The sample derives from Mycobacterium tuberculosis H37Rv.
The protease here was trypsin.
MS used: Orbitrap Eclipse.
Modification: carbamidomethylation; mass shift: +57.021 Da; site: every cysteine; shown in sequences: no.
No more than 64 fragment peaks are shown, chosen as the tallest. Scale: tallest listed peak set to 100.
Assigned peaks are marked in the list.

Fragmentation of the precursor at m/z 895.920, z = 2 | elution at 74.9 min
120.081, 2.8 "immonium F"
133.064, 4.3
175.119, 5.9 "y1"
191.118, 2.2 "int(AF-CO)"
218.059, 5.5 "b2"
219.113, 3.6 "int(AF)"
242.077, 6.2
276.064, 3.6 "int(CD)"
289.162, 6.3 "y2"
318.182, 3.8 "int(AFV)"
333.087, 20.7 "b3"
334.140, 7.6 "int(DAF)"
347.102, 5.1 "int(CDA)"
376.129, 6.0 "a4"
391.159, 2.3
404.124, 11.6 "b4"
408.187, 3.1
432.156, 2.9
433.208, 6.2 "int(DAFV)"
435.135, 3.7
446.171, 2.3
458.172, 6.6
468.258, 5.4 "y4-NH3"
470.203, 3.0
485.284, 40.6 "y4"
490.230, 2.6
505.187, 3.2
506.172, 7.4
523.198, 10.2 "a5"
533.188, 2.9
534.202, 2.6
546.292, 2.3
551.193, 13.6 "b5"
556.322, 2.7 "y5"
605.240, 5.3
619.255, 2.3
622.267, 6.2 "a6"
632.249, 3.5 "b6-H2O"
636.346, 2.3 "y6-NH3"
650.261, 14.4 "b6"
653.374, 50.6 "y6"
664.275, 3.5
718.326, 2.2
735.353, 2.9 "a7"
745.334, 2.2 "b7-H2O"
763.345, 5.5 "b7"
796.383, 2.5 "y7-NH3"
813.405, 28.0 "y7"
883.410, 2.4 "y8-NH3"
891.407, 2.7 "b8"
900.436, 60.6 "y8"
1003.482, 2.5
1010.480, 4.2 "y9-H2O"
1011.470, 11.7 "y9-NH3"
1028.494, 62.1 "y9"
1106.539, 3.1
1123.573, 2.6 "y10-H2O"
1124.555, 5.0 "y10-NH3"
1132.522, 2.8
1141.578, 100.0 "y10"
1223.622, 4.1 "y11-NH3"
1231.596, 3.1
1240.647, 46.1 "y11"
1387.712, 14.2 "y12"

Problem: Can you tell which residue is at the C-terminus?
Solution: Arginine (R).

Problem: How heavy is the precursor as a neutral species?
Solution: First m/z − 1.00728, then × 2: 1789.825 Da.

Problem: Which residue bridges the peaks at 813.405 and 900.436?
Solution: That is a gap of 87.031, so it matches serine (S) (residue mass 87.032).

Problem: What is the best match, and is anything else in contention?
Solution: GCDAFVLQSCPAPVNR (99%)

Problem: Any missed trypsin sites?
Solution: Count: 0.